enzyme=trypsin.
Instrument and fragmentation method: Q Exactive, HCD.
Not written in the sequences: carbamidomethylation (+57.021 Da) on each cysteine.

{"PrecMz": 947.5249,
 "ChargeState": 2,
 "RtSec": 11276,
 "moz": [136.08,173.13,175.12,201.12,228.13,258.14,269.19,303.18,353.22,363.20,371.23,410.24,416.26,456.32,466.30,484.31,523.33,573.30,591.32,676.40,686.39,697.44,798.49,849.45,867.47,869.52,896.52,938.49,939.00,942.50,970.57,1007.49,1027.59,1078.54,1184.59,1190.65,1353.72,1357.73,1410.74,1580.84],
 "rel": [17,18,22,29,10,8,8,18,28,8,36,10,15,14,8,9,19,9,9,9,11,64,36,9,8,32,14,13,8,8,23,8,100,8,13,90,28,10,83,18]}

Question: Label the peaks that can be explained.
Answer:
y1 +R 175.12
y2 +Q 303.18
y3 +I 416.26
y6 +PAL 697.44
y7 +T 798.49
y8 +A 869.52
y9 +T 970.57
y10 +G 1027.59
y11 +Y 1190.65
y12 +Y 1353.72
y13 +G 1410.74
y15 +GL 1580.84
b2 +SL 201.12
b4 +IG 371.23
b5 +L 484.31
b4-H2O 353.22
b5-H2O 466.30
b6-H2O 523.33
b7-H2O 686.39
b8-H2O 849.45
a2 173.13
a5 456.32
int GLG 228.13
Y immonium 136.08

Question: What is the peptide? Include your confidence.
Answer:
  SLIGLGYYGTATPALIQR | near certain